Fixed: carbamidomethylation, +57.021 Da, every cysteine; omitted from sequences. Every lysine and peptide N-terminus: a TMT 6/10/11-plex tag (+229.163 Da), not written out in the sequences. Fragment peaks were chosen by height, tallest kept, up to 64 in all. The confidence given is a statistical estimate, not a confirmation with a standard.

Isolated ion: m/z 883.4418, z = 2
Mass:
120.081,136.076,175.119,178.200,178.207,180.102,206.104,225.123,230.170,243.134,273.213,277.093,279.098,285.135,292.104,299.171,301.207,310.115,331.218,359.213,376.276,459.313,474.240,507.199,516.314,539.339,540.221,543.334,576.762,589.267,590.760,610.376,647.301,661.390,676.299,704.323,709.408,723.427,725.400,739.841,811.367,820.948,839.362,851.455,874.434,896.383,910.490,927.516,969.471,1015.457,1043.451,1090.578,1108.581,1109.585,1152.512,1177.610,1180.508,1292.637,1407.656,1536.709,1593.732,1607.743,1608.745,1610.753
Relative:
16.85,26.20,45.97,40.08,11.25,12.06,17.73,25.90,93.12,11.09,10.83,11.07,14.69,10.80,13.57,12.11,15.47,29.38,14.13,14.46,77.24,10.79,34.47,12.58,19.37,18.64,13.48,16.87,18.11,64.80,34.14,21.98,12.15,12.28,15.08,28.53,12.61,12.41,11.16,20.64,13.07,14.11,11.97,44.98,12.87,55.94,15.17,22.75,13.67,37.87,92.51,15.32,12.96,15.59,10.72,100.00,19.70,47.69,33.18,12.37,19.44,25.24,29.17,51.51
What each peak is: 1177.610 y10, 230.170 intact tag, 1043.451 b7, 589.267 b3, 896.383 b6, 1292.637 y11, 175.119 y1, 1015.457 a7, 474.240 b2, 590.760 b8^2, 704.323 b10^2, 136.076 immonium Y, 927.516 y8, 739.841 b11^2, 1180.508 b8, 120.081 immonium F, 1090.578 y9, 910.490 y8-NH3, 676.299 b4, 359.213 b1, 331.218 a1, 811.367 a5, 874.434 precursor-H2O^2, 723.427 y6, 647.301 b9^2, 299.171 internal-LNA, 839.362 b5, 285.135 internal-FH, 1152.512 a8
Peptide call: EDDSYGFHLNAIR
Confidence: 0.99
Runners-up: none in contention
Chemical formula: C75[13C]4H117N20[15N]O25; Mass error: +3.2 ppm; Explained intensity: 56%; Order taken from the database: none

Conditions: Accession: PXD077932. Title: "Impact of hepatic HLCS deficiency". Source species: Mus musculus. Study of how liver-specific loss of the biotin ligase Hlcs, which removes all biotin-dependent carboxylation, changes the liver proteome. Livers of 24 h fasted Hlcs floxed mice injected with eGFP (control) or iCre virus were pooled in one TMT 10-plex set and fractionated into 24 fractions. Experimental condition: run type: fraction series; material: liver; genotype: Hlcs floxed; time: 24 h fasted; tmt mix: eGFP-injected control and iCre-injected Hlcs liver knockout; fraction: 19. Proteolysis: trypsin. Fragmentation: HCD; instrument: Orbitrap Fusion Lumos.